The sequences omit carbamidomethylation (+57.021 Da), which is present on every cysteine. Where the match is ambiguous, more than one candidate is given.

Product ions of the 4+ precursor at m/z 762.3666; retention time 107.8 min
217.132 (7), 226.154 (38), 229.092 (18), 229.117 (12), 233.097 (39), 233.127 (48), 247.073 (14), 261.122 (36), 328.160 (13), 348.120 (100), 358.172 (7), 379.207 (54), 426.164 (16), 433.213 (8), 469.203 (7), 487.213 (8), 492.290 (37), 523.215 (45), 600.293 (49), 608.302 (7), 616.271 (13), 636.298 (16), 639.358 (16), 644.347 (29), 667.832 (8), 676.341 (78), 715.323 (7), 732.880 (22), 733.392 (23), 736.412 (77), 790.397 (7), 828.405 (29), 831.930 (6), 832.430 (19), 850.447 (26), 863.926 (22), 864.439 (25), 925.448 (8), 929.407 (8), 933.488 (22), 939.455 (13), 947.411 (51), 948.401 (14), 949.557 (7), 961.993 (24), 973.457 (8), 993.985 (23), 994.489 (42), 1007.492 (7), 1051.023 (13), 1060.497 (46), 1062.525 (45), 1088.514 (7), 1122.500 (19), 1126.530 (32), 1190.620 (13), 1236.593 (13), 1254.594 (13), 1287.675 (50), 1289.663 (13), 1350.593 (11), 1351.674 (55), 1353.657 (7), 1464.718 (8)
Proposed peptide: TMDIGGDKELPYFDLPKEM[Oxidation]NPFLGFR
Certainty: 90%
Calculated mass: 3045.4616 Da
Cleavages seen: 15 of 25
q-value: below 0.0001
From protein: Phosphoenolpyruvate-protein phosphotransferase (ptsI, P45595)
Residues: 335-360
Protein's organism: Streptococcus mutans
Neutral mass: 3045.437 Da
Order not shown by the fragments: T1-M2, I4-G6, D7-E9, P11-Y12, P16-K17, E18-M19, G24-R26
Marked peaks:
217.132 7 none
226.154 38 internal PK
229.092 18 none
229.117 12 internal DI
233.097 39 b2
233.127 48 internal PY-CO
247.073 14 internal MD
261.122 36 internal PY
328.160 13 none
348.120 100 b3
358.172 7 internal GGDK
379.207 54 y3
426.164 16 internal YFD
433.213 8 none
469.203 7 none
487.213 8 none
492.290 37 y4
523.215 45 internal PYFD
600.293 49 none
608.302 7 none
616.271 13 internal PKEM[Oxidation]N
636.298 16 internal PYFDL
639.358 16 y5
644.347 29 none
667.832 8 y11-NH3++
676.341 78 y11++
715.323 7 none
732.880 22 y12++
733.392 23 none
736.412 77 y6
790.397 7 y13++
828.405 29 none
831.930 6 y14-CH4SO++
832.430 19 none
850.447 26 y7
863.926 22 y14++
864.439 25 none
925.448 8 none
929.407 8 b9-H2O
933.488 22 y8-CH4SO
939.455 13 none
947.411 51 b9
948.401 14 none
949.557 7 none
961.993 24 y16-CH4SO++
973.457 8 none
993.985 23 y16++
994.489 42 y16++ 13C
1007.492 7 none
1051.023 13 none
1060.497 46 b10
1062.525 45 y9-CH4SO
1088.514 7 none
1122.500 19 none
1126.530 32 y9
1190.620 13 y10-CH4SO
1236.593 13 y20++
1254.594 13 none
1287.675 50 y11-CH4SO
1289.663 13 none
1350.593 11 none
1351.674 55 y11
1353.657 7 none
1464.718 8 none

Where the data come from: Species sampled: Streptococcus mutans serotype C. Sample details: material: cytoplasmic membrane; medium: Terleckyj defined medium; genotype: srtA deletion. The digest was prepared with trypsin. These spectra were measured on Q Exactive HF.